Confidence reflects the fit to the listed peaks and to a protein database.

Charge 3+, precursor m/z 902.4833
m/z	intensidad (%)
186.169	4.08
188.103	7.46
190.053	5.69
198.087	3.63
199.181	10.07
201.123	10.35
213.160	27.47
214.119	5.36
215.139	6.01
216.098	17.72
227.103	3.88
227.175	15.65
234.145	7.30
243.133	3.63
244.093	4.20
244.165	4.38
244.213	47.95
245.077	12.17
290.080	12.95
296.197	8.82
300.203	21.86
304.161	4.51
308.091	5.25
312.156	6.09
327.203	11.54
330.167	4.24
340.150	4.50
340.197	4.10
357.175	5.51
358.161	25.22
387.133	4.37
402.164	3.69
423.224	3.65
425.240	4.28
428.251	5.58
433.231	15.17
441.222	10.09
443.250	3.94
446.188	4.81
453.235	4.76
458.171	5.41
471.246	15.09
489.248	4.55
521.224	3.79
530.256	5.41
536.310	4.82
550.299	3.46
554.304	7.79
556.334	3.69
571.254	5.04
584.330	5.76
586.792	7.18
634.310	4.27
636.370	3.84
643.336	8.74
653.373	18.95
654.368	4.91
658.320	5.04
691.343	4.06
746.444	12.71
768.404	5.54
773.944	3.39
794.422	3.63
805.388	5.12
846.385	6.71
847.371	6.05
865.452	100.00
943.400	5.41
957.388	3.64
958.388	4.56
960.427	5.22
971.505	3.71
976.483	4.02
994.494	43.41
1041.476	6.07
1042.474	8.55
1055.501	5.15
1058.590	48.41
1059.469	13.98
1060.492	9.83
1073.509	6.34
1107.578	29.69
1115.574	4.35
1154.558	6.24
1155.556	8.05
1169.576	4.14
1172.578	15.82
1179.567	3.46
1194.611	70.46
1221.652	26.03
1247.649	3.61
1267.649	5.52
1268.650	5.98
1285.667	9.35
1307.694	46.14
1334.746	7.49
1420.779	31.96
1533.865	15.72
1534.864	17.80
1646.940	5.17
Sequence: IVNTGETTNEIIILSLEPDVIHER
Match confidence: high
Modified residues: none
Error: -0.1 ppm
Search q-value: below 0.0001
Species: Entamoeba histolytica
Measured neutral mass: 2704.428 Da
Residues the ladder does not order: I1-V2, G5-E10, E23-R24
Matched peaks:
188.103,internal NT-CO
198.087,internal NT-H2O
199.181,internal II-CO
201.123,internal LS
213.160,b2
214.119,internal VN
215.139,internal EI-CO
216.098,internal NT
227.103,internal EP
227.175,internal II
243.133,internal EI
244.093,internal NE
304.161,y2
312.156,internal PDV
327.203,b3
330.167,internal SLE
357.175,internal NEI
402.164,internal NTGE
425.240,internal PDVI
428.251,b4
433.231,y7++
441.222,y3
443.250,internal LSLE
446.188,internal ETTN
554.304,y4
653.373,y5
691.343,internal PDVIHE
768.404,y6
865.452,y7
976.483,y8-H2O
994.494,y8
1041.476,b10-H2O
1042.474,b10-NH3
1107.578,y9
1154.558,b11-H2O
1155.556,b11-NH3
1172.578,b11
1194.611,y10
1267.649,b12-H2O
1268.650,b12-H2O 13C
1285.667,b12
1307.694,y11
1420.779,y12
1533.865,y13
1534.864,y13 13C
1646.940,y14

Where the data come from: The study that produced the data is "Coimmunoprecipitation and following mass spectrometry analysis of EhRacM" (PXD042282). Sample origin: Entamoeba histolytica HM-1:IMSS. The sample: strain: HM-1:IMSS; material: trophozoites; genotype: empty vector (pEhEx-HA mock); treatment: DSP crosslinking; medium: BIS medium; extract: anti-HA co-immunoprecipitation eluate. Protein digestion was performed with trypsin. Mass spectrometer: Orbitrap Fusion Lumos.